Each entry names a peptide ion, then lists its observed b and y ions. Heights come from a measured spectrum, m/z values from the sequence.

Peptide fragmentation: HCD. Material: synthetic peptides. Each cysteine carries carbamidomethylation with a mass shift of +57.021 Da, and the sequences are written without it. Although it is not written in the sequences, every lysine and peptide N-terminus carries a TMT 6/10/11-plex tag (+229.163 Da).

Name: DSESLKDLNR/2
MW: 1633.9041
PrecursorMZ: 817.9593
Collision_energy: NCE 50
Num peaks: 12
175.119 100 y1
289.162 20 y2
345.197 65 b1
402.246 89 y3
432.229 25 b2
517.273 10 y4
561.272 58 b3
617.340 5 b7++
648.304 60 b4
761.388 16 b5
1074.647 6 y7
1290.721 3 y9

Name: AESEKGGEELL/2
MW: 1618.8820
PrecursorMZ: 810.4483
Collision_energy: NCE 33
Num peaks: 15
245.186 1 y2
301.207 11 b1
430.250 14 b2
502.295 12 b5++
517.282 3 b3
530.806 6 b6++
559.316 6 b7++
623.838 33 b8++
646.325 8 b4
688.359 100 b9++
744.901 73 b10++
974.572 5 y7
1103.615 1 y8
1190.647 6 y9
1319.689 4 y10

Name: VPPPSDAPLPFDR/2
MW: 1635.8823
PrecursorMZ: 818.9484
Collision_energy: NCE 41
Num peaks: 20
175.119 52 y1
290.146 3 y2
329.239 55 b1
372.706 1 y6++
426.291 5 b2
437.214 2 y3
534.267 26 y4
557.780 5 y10++
606.306 21 y11++
647.351 4 y5
654.833 1 y12++
744.404 38 y6
815.441 100 y7
822.456 2 b6
893.493 2 b7
930.468 9 y8
1017.500 14 y9
1114.553 31 y10
1211.605 11 y11
1308.658 24 y12

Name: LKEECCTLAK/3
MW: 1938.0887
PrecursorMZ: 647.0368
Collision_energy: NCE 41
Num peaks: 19
343.254 29 b1
350.760 8 b2++
376.276 100 y1
415.281 30 b3++
447.313 88 y2
479.802 46 b4++
559.818 22 b5++
560.397 41 y3
639.833 51 b6++
661.445 46 y4
690.357 62 b7++
746.899 24 b8++
782.417 15 b9++
798.928 18 y9++
821.475 19 y5
958.597 12 b4
981.506 27 y6
1110.548 13 y7
1239.591 8 y8